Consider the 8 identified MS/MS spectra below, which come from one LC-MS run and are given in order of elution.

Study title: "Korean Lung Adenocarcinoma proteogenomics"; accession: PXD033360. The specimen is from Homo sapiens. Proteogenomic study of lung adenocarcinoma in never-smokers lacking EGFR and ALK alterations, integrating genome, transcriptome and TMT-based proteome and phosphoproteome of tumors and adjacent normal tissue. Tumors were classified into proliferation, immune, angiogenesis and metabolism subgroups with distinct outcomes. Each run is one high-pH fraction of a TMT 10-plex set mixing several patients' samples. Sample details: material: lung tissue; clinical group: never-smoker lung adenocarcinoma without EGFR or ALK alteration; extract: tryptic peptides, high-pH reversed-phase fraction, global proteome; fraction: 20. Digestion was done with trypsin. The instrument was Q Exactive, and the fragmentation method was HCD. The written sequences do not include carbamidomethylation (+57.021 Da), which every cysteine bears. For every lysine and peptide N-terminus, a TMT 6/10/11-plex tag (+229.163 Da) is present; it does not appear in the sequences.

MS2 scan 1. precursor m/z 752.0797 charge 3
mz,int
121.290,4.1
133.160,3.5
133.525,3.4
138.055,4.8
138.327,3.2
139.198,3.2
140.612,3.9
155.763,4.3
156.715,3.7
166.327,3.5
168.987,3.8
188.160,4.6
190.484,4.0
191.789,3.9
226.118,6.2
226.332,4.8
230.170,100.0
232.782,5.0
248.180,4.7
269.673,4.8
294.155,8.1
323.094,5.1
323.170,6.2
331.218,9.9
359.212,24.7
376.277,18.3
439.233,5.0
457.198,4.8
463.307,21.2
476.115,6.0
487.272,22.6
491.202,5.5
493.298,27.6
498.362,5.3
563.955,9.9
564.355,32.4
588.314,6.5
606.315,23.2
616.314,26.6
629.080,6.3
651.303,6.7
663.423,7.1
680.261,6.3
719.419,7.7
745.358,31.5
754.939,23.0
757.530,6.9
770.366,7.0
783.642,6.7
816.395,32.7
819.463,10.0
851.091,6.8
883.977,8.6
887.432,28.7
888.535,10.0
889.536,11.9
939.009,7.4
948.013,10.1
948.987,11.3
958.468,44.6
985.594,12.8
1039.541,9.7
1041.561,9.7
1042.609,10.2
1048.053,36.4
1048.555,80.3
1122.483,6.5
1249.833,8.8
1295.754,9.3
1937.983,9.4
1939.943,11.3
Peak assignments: 376.28 [y1 +K], 463.31 [y2 +S], 564.36 [y3 +T], 663.42 [y4 +V], 888.54 [y6 +PQ], 985.59 [y7 +P], 493.30 [y7^2], 1042.61 [y8 +G], 1295.75 [y10 +PR], 719.42 [y12^2 +AA], 754.94 [y13^2 +A], 819.46 [y14^2 +E], 883.98 [y15^2 +E], 948.01 [y16^2 +Q], 359.21 [b1 +E], 487.27 [b2 +Q], 616.31 [b3 +E], 745.36 [b4 +E], 816.40 [b5 +A], 887.43 [b6 +A], 958.47 [b7 +A], 606.32 [b9^2 +PR], 939.01 [y16-H2O^2], 331.22 [a1], 588.31 [a3], 226.12 [PQ internal], 323.17 [PPQ internal], 230.17 [cleaved tag], 889.54 [y6 isotope]
Proposed peptide: EQEEAAAPRGPPQVTSK via the M+1 peak (confidence 0.99)

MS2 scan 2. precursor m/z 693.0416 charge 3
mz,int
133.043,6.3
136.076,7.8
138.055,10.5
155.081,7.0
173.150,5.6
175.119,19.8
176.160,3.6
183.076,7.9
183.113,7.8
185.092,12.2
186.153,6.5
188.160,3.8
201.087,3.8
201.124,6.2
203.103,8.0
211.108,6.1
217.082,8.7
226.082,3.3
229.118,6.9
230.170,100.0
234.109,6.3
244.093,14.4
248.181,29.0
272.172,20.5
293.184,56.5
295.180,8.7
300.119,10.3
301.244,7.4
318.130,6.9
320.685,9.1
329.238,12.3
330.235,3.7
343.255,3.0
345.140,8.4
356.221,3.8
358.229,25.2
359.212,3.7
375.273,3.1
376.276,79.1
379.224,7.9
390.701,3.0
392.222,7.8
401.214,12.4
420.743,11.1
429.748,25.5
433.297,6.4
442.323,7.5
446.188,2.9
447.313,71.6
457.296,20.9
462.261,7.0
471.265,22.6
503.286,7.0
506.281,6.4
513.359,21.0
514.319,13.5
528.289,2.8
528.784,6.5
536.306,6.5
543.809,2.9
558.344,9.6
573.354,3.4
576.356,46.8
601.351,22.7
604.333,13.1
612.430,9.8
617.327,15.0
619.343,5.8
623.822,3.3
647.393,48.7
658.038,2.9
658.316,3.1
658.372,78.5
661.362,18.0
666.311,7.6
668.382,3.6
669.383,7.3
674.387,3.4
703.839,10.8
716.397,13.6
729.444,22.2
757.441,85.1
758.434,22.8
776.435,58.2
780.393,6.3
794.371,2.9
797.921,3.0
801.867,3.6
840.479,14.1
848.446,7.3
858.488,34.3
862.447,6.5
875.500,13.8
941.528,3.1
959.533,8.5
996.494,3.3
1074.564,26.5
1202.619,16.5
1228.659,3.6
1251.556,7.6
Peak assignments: 376.28 [y1 +K], 447.31 [y2 +A], 576.36 [y3 +E], 647.39 [y4 +A], 776.44 [y5 +Q[Deamidated]], 875.50 [y6 +V], 358.23 [b1 +Q], 457.30 [b2 +V], 514.32 [b3 +G], 601.35 [b4 +S], 658.37 [b5 +G], 757.44 [b6 +V], 858.49 [b7 +T], 959.53 [b8 +T], 1074.56 [b9 +D], 1202.62 [b10 +Q], 558.34 [y3-H2O], 840.48 [b7-H2O], 941.53 [b8-H2O], 330.24 [a1], 573.35 [a4], 729.44 [a6], 183.11 [VT-H2O internal], 185.09 [TT-H2O internal], 201.09 [Q[Deamidated]A internal], 201.12 [VT internal], 203.10 [TT internal], 217.08 [TD internal], 229.12 [VQ[Deamidated] internal], 244.09 [DQ internal], 300.12 [TTD-H2O internal], 318.13 [TTD internal], 345.14 [TDQ internal], 446.19 [TTDQ internal], 230.17 [cleaved tag]
Proposed peptide: QVGSGVTTDQVQ[Deamidated]AEAK (confidence 0.99)

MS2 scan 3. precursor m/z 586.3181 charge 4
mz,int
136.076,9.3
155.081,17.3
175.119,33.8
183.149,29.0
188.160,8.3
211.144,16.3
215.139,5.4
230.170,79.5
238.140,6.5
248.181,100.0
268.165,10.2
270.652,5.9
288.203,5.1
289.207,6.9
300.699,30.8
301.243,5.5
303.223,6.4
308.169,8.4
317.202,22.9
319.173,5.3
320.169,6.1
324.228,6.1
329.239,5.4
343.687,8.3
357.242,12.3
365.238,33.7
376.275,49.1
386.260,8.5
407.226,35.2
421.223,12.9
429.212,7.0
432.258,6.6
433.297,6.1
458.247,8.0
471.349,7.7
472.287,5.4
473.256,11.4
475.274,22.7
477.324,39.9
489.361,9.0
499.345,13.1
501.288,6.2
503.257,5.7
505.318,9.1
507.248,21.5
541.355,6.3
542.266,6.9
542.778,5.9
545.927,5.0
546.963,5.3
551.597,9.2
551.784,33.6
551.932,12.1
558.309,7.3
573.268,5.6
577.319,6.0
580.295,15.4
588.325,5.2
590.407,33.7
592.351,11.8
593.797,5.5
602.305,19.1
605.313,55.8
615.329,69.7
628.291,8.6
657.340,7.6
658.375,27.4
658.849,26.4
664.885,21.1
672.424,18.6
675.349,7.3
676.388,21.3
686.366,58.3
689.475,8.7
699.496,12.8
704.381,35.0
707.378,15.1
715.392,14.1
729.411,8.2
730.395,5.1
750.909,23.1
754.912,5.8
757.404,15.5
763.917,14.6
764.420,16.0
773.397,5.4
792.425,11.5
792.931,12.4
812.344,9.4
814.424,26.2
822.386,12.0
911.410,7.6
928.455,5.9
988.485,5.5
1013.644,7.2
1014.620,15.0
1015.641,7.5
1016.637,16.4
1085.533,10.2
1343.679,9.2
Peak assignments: 175.12 [y1 +R], 475.27 [y4 +GSR], 238.14 [y4^2], 503.26 [y9^2], 551.78 [y10^2 +P], 602.31 [y11^2 +T], 658.85 [y12^2 +L], 715.39 [y13^2 +L], 763.92 [y14^2 +P], 792.43 [y15^2 +G], 675.35 [y21^3], 317.20 [b1 +S], 501.29 [b3 +PS], 558.31 [b4 +G], 615.33 [b5 +G], 686.37 [b6 +A], 757.40 [b7 +A], 814.42 [b8 +G], 458.25 [y4-NH3], 573.27 [y5-NH3], 773.40 [y7-NH3], 988.49 [y9-NH3], 1085.53 [y10-NH3], 542.78 [y10-H2O^2], 593.80 [y11-NH3^2], 754.91 [y14-H2O^2], 289.21 [a1], 386.26 [a2], 658.38 [a6], 729.41 [a7], 268.17 [GPL internal], 324.23 [PLL internal], 628.29 [PSQSLD internal], 230.17 [cleaved tag], 764.42 [y14^2 isotope], 792.93 [y15^2 isotope]
Proposed peptide: SPSGGAAGPLLTPSQSLDGSRR via the M+2 peak (confidence 0.99)

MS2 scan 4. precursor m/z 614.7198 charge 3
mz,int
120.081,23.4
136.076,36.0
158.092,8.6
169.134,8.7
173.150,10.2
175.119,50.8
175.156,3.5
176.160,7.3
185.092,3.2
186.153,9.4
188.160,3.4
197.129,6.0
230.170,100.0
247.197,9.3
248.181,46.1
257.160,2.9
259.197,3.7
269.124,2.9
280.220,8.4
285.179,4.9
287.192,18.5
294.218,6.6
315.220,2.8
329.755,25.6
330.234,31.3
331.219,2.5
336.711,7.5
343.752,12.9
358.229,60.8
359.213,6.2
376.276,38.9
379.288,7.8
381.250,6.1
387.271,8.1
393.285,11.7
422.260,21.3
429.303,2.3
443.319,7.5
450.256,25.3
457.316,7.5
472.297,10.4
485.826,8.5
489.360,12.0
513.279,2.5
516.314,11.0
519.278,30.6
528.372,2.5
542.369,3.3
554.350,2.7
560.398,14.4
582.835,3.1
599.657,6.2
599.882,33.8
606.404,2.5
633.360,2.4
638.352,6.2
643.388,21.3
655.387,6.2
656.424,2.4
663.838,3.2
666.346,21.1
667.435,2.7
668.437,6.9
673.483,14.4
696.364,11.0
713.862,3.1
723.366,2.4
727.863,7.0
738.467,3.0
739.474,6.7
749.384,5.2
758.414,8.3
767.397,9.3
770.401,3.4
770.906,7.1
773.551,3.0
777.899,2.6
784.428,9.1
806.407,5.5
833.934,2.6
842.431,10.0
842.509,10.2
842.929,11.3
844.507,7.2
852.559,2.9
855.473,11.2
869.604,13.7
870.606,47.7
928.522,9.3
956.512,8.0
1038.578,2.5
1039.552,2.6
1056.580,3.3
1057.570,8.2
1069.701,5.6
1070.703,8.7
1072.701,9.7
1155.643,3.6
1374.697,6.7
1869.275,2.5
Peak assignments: 175.12 [y1 +R], 643.39 [y5], 758.41 [y6 +D], 928.52 [y8 +GI], 1056.58 [y9 +Q], 1155.64 [y10 +V], 294.22 [b1^2 +K], 343.75 [b2^2 +V], 393.29 [b3^2 +V], 457.32 [b4^2 +Q], 485.83 [b5^2 +G], 542.37 [b6^2 +I], 599.88 [b7^2 +D], 656.42 [b8^2 +L], 158.09 [y1-NH3], 513.28 [y4-NH3], 1038.58 [y9-H2O], 1039.55 [y9-NH3], 230.17 [cleaved tag]
Proposed peptide: KVVQGIDLNQIR via the M+1 peak (confidence 0.99)

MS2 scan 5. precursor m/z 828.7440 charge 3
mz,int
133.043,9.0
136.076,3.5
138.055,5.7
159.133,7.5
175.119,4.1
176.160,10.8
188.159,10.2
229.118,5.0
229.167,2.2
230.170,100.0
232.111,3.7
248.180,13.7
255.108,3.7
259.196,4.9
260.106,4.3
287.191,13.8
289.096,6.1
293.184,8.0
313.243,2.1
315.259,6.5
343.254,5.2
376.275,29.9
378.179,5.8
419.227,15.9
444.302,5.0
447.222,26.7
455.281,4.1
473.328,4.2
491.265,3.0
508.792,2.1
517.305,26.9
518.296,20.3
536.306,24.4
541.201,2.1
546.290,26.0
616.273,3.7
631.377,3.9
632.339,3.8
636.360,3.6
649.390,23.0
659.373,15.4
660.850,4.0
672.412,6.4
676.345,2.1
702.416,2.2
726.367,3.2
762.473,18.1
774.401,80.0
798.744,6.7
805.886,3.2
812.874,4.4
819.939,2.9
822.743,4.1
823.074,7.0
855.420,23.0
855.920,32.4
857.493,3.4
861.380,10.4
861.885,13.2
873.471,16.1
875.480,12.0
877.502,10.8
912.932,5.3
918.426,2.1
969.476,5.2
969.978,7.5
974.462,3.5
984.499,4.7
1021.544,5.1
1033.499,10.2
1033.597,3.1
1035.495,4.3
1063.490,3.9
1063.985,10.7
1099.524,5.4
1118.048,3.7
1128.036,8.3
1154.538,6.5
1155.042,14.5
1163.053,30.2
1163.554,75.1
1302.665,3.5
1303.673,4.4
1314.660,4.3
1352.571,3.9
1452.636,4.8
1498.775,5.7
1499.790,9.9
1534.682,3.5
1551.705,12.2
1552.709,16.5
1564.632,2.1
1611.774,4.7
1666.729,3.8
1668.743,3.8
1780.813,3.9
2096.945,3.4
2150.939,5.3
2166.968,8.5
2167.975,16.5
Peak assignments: 376.28 [y1 +K], 536.31 [y2 +C], 649.39 [y3 +L], 762.47 [y4 +I], 877.50 [y5 +D], 1033.60 [y6 +R], 517.31 [y6^2], 805.89 [y12^2], 855.42 [y13^2 +V], 912.93 [y14^2 +D], 969.48 [y15^2 +L], 287.19 [b1 +G], 447.22 [b2 +C], 546.29 [b3 +V], 659.37 [b4 +L], 774.40 [b5 +D], 873.47 [b6 +V], 1033.50 [b7 +C], 861.38 [b14^2], 974.46 [b16^2 +IL], 631.38 [y3-H2O], 508.79 [y6-NH3^2], 1302.67 [y10-NH3], 259.20 [a1], 419.23 [a2], 518.30 [a3], 822.74 [precursor-NH3^3], 133.04 [imm. C(cam)], 230.17 [cleaved tag], 823.07 [precursor-NH3^3 isotope], 855.92 [y13^2 isotope], 861.89 [b14^2 isotope], 969.98 [y15^2 isotope], 1303.67 [y10-NH3 isotope]
Proposed peptide: GCVLDVCMGGGDRDILCK via the M+1 peak (confidence 0.90)

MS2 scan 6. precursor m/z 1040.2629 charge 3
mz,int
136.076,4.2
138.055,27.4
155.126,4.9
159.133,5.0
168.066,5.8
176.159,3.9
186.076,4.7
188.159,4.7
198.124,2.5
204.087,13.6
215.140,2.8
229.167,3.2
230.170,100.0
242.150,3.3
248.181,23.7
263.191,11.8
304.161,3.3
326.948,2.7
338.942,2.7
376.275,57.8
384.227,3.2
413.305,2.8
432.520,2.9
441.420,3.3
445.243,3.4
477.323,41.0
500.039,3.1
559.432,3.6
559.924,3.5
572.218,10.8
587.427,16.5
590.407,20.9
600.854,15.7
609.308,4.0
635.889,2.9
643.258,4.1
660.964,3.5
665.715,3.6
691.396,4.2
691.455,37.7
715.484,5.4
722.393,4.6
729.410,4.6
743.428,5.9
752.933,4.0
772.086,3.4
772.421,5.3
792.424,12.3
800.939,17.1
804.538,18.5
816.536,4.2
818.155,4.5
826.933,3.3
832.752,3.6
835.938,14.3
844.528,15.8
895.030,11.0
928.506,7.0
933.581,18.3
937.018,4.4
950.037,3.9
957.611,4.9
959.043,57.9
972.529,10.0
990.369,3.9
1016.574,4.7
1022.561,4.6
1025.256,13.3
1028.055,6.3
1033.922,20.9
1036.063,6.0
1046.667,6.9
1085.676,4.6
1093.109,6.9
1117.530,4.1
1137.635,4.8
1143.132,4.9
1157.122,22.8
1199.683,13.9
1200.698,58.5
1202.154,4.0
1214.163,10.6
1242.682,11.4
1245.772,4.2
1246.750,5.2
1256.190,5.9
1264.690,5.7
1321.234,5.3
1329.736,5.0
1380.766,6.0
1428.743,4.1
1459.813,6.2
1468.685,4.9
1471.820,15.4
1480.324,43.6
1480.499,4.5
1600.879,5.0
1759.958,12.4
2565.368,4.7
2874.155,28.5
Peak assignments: 376.28 [y1 +K], 477.32 [y2 +T], 590.41 [y3 +L], 691.46 [y4 +T], 804.54 [y5 +I], 933.58 [y6 +E], 1046.67 [y7 +L], 1245.77 [y9 +AQ], 959.04 [y15^2], 587.43 [b1 +K], 715.48 [b2 +Q], 844.53 [b3 +E], 957.61 [b4 +L], 1085.68 [b5 +Q], 1200.70 [b6 +D], 600.85 [b6^2], 1329.74 [b7 +E], 743.43 [b8^2 +R], 1600.88 [b9 +D], 800.94 [b9^2], 1036.06 [b14^2], 1157.12 [b16^2 +LE], 950.04 [y15-H2O^2], 792.42 [b9-NH3^2], 835.94 [b10-NH3^2], 559.43 [a1], 816.54 [a3], 1033.92 [precursor-NH3^3], 215.14 [IT internal], 242.15 [LQ internal], 384.23 [LAAQ internal], 230.17 [cleaved tag]
Proposed peptide: KQELQDERDSLAAQLEITLTK via the M+2 peak (confidence 0.95)

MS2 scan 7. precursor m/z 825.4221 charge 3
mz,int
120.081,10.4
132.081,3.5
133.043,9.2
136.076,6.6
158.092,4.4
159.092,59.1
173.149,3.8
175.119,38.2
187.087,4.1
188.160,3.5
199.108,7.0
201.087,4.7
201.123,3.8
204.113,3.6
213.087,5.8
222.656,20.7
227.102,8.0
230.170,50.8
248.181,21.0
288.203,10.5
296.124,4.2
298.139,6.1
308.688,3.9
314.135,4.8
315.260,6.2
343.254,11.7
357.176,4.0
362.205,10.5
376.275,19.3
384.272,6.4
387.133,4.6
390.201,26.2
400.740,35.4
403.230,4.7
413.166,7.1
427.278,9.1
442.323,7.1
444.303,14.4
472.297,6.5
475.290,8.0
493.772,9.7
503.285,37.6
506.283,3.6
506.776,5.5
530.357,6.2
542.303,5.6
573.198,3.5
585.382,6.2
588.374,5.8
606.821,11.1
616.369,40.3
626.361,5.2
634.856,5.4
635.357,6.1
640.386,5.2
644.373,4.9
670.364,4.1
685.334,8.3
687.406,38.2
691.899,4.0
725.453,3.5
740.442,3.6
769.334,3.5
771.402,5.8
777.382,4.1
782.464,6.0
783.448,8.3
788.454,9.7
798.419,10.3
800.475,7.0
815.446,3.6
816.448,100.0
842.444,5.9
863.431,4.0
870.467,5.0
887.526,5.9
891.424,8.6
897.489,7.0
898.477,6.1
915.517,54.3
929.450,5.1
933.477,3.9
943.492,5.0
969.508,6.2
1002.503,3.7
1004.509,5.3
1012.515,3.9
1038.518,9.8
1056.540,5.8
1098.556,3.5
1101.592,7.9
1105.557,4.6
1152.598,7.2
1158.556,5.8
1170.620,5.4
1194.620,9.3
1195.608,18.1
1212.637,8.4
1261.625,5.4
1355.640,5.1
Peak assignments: 175.12 [y1 +R], 444.30 [y3 +LR], 222.66 [y3^2], 800.48 [y6 +LQD], 400.74 [y6^2], 493.77 [y8^2 +AD], 1212.64 [y10 +PE], 606.82 [y10^2], 929.45 [y15^2], 390.20 [b1 +C], 503.29 [b2 +L], 616.37 [b3 +I], 687.41 [b4 +A], 816.45 [b5 +E], 915.52 [b6 +V], 1101.59 [b7 +W], 1261.63 [b8 +C], 158.09 [y1-NH3], 427.28 [y3-NH3], 542.30 [y4-NH3], 670.36 [y5-NH3], 782.46 [y6-H2O], 783.45 [y6-NH3], 898.48 [y7-NH3], 969.51 [y8-NH3], 1098.56 [y9-NH3], 1194.62 [y10-H2O], 1195.61 [y10-NH3], 1355.64 [y11-NH3], 362.21 [a1], 475.29 [a2], 588.37 [a3], 788.45 [a5], 887.53 [a6], 199.11 [PE-CO internal], 201.09 [AE internal], 227.10 [PE internal], 298.14 [PEA internal], 357.18 [DLQ internal], 387.13 [CPE internal], 413.17 [PEAD internal], 133.04 [imm. C(cam)], 159.09 [imm. W], 230.17 [cleaved tag]
Proposed peptide: CLIAEVWCPEADLQDLRR via the M+1 peak (confidence 0.99)

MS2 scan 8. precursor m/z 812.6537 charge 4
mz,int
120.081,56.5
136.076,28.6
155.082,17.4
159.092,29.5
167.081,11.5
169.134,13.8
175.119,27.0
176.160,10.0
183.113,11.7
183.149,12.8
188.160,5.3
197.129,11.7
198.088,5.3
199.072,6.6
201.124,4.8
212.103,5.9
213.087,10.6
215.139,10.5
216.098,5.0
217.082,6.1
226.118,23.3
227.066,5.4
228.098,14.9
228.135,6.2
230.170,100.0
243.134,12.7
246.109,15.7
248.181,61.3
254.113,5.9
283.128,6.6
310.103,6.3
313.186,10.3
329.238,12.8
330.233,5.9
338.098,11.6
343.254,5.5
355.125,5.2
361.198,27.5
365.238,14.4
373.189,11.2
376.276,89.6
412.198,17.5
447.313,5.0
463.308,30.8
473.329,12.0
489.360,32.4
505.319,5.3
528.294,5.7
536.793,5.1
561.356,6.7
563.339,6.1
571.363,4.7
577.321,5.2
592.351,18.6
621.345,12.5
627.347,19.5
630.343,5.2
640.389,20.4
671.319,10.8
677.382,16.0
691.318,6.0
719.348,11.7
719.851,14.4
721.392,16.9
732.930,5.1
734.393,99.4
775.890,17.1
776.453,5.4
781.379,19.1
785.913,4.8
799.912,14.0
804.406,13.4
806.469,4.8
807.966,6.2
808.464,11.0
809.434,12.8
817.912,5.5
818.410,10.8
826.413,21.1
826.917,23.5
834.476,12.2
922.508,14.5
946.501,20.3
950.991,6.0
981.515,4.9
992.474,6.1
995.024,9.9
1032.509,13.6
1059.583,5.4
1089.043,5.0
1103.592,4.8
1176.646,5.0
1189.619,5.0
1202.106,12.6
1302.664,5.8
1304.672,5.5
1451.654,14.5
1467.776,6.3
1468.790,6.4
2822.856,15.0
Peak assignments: 175.12 [y1 +R], 361.20 [y2 +W], 691.32 [y5 +SQD], 804.41 [y6 +I], 1451.65 [y12], 528.29 [b7^2], 627.35 [b9^2 +PT], 1467.78 [b11 +VD], 734.39 [b11^2], 799.91 [b12^2 +M], 946.50 [b15^2 +PVP], 981.52 [b16-NH3^2], 120.08 [imm. F], 159.09 [imm. W], 230.17 [cleaved tag], 1468.79 [b11 isotope]
Proposed peptide: RPLWESGPTVDMPVPSSFNDISQDWR via the M+2 peak (confidence 0.90)